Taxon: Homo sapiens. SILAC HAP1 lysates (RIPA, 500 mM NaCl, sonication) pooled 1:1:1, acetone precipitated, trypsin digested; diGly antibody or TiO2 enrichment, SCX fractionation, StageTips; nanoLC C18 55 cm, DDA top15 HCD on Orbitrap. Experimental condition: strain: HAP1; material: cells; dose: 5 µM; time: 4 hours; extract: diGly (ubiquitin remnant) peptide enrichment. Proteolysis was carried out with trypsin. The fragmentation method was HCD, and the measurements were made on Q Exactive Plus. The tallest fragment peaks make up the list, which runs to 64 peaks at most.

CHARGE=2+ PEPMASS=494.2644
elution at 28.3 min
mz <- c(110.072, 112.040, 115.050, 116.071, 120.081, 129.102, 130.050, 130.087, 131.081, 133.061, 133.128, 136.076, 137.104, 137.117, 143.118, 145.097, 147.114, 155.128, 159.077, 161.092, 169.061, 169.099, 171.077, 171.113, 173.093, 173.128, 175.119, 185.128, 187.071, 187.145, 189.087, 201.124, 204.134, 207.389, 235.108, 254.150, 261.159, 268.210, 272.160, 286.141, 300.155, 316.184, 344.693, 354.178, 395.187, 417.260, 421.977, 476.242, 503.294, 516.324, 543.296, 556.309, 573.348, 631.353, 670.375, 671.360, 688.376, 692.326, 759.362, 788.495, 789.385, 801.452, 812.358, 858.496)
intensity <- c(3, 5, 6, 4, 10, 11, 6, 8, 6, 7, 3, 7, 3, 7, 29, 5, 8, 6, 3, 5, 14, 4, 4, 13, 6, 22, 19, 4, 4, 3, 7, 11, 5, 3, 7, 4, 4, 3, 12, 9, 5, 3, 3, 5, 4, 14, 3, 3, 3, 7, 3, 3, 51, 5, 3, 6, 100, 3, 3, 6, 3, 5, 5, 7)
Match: (+42.01)-SGLDGVK(+114.04)R
Confidence in the match: confident, 99%
Formula: C40H70N14O15 | Monoisotopic mass: 986.5145 Da | Share of listed intensity explained: 57% | Backbone bonds with an ion: 7 of 7 | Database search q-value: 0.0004 | Organism: Homo sapiens | Stretches of unproven order: none
Assigned peaks: {"y5": 688.376, "y4": 573.348, "int GL-CO": 143.118, "y1": 175.119, "b2-H2O": 169.061, "y2": 417.260, "int GL": 171.113, "a3": 272.160, "int GLD": 286.141, "y3": 516.324, "y7": 858.496, "b1": 130.050, "y5-NH3": 671.360, "b3": 300.155, "y6": 801.452, "b2": 187.071, "y5-H2O": 670.375, "a2": 159.077, "y5 2+": 344.693, "y4-NH3": 556.309}